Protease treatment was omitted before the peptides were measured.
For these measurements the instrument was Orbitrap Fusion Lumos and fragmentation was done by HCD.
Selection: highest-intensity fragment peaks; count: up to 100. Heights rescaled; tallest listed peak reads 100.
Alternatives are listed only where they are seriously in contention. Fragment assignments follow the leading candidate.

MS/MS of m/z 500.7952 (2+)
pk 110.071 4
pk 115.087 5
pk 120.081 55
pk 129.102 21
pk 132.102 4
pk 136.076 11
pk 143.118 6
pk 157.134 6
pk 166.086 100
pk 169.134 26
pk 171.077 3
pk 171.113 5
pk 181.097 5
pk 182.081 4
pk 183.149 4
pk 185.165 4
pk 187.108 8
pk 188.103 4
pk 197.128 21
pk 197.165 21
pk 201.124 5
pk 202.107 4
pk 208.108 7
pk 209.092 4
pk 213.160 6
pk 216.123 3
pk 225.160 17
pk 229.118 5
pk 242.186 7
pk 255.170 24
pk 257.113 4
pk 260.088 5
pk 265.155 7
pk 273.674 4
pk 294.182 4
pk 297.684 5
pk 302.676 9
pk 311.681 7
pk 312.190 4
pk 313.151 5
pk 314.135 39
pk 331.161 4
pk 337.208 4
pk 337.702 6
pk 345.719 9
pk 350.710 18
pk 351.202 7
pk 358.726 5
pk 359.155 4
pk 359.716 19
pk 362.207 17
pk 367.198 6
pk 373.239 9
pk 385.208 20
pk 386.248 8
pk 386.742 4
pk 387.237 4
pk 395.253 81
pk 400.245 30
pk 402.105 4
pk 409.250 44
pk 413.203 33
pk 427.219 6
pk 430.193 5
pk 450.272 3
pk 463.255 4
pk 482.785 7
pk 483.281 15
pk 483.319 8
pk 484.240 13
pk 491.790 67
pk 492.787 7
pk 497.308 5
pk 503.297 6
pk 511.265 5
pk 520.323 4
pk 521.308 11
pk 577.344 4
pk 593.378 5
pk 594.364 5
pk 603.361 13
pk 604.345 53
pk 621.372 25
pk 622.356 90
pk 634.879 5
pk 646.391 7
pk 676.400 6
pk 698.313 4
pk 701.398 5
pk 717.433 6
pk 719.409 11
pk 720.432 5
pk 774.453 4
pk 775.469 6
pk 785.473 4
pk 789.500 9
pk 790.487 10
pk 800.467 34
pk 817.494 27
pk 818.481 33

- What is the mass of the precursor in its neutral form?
  M = (m/z − 1.00728) × 2 = 999.576 Da.

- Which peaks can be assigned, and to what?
  166.086	y1 +F
265.155	y2 +V
362.207	y3 +P
463.255	y4 +T
775.469	y7 +LKA
208.108	b2-H2O
209.092	b2-NH3
450.272	b4-NH3
520.323	b5-H2O
521.308	b5-NH3
621.372	b6-H2O
622.356	b6-NH3
311.681	b6-NH3 2+
719.409	b7-NH3
359.716	b7-H2O 2+
817.494	b8-H2O
818.481	b8-NH3
409.250	b8-H2O 2+
491.790	p-H2O 2+
120.081	F immonium

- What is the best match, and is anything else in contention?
  QPLKATPVF
How sure: 99%

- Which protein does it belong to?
  Plexin-D1 (PLXND1, Q9Y4D7), residues 458 to 466.

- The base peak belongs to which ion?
  The ion at m/z 166.086 is y1, corresponding to the last residue (F), charge 1+.